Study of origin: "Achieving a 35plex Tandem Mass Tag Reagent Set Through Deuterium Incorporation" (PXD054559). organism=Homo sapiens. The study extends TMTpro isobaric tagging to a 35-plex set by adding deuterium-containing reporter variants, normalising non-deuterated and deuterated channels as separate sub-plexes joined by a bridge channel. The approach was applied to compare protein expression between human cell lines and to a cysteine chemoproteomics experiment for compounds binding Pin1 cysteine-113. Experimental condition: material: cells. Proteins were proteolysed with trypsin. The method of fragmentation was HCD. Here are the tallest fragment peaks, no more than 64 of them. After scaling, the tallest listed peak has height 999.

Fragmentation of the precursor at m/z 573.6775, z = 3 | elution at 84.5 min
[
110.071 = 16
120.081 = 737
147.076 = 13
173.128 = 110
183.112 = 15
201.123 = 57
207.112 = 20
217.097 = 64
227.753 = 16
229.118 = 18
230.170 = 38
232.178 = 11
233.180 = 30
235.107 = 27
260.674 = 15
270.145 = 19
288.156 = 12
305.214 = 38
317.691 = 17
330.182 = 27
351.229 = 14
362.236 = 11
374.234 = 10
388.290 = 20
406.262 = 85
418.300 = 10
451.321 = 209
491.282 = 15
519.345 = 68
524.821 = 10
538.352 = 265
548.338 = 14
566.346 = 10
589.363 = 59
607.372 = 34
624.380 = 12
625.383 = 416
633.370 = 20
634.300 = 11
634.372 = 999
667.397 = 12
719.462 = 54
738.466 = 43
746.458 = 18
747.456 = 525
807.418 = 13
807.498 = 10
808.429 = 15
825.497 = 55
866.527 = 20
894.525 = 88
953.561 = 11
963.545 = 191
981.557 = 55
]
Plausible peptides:
* [+304.2071]-TIDIFSLSSK[+304.2071] | almost certain, 99%
Molecular formula: C66[13C]14H133N13[15N]4O23 | Calculated monoisotopic mass: 1718.0111 Da | Error: -0.3 ppm | Intensity explained: 90% | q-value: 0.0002 | Protein's organism: Homo sapiens | Neutral mass: 1718.011 Da | Order not fixed by the main ion series: none
Identified fragments: {"120.081": "Imm-F", "173.128": "internal-SL-CO", "183.112": "internal-SL-H2O", "201.123": "internal-SL", "207.112": "internal-FS-CO", "217.097": "internal-FS-H2O", "229.118": "internal-ID", "235.107": "internal-FS", "260.674": "y_2-H2O++", "270.145": "internal-SLS-H2O", "288.156": "internal-SLS", "305.214": "tag ion", "406.262": "b_1", "451.321": "y_1", "519.345": "b_2", "538.352": "y_2", "607.372": "y_3-H2O", "625.383": "y_3", "634.372": "b_3", "719.462": "a_4", "738.466": "y_4", "747.456": "b_4", "825.497": "y_5", "866.527": "a_5", "894.525": "b_5", "953.561": "a_6", "963.545": "b_6-H2O", "981.557": "b_6"}